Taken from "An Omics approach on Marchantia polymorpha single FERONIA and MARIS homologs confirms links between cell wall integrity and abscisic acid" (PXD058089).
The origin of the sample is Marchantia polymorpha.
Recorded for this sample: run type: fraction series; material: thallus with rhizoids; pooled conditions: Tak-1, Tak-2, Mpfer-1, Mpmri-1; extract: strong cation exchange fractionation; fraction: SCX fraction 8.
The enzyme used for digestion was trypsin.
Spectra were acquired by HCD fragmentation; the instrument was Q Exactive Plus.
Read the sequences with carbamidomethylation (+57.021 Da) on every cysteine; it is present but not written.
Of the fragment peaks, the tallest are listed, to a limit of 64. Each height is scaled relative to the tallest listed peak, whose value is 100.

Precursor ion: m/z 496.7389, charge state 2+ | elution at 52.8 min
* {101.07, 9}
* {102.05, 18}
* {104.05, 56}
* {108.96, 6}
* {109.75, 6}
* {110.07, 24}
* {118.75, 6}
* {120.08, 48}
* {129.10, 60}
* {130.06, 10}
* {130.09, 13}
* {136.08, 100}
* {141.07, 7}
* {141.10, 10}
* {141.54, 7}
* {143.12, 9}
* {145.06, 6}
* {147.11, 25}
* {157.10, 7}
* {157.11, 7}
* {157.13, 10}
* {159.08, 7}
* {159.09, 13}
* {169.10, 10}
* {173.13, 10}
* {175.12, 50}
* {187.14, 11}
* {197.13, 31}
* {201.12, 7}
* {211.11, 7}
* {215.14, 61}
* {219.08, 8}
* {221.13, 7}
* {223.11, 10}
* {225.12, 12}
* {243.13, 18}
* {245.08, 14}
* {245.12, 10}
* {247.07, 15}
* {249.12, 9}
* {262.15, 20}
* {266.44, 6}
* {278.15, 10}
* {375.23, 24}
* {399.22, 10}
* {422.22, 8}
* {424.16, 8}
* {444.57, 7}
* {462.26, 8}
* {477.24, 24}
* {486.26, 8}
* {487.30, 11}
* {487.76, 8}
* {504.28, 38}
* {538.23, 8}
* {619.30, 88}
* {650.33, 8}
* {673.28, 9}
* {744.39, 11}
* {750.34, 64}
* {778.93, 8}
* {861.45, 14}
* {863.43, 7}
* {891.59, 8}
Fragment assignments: 619.30 (y5); 750.34 (y6); 215.14 (a2); 104.05 (Imm-M); 175.12 (y1); 504.28 (y4); 375.23 (y3); 262.15 (y2); 243.13 (b2); 102.05 (a1); 247.07 (internal MD); 245.08 (internal DE); 225.12 (b2-H2O); 173.13 (internal IS-CO); 245.12 (y2-NH3); 486.26 (y4-H2O); 219.08 (internal MD-CO); 201.12 (internal IS); 863.43 (y7); 157.11 (y1-H2O)
Likeliest peptide: ELMDEISR [confident, 99%]
Modified residues: none
Monoisotopic mass: 991.4644 Da
Matched intensity: 46%
Bond coverage: 7 of 7
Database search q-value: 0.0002
Protein match: phosphoenolpyruvate carboxylase (AXG93_2442s1010, A0A176VE82)
Residues: 979-986
Neutral mass: 991.463 Da
Order taken from the database: none